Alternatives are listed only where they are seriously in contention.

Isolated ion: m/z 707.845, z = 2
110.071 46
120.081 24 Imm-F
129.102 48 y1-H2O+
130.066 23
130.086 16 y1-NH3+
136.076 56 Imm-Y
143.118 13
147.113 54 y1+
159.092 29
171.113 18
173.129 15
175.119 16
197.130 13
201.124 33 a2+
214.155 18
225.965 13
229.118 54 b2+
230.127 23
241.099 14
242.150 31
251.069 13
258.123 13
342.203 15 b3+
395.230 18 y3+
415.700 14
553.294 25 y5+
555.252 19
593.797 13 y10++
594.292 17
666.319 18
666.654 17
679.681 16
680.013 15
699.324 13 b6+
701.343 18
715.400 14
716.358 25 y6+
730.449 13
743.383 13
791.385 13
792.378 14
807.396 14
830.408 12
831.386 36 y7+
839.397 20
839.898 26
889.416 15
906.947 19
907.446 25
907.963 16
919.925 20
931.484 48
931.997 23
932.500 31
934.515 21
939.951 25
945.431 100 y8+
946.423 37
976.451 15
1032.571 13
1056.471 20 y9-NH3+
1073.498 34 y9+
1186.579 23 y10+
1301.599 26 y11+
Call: IDLQNDYSATFK
Chance of being right: 99%
Modified residues: none; Explained intensity: 42%; Backbone bonds with an ion: 9 of 11; Order not shown by the fragments: S8-A9, T10-F11

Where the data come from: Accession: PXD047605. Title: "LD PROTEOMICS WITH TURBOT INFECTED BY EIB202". Source organism: Scophthalmus maximus. The digestion used trypsin. Spectra were acquired by HCD fragmentation; the instrument was Q Exactive HF.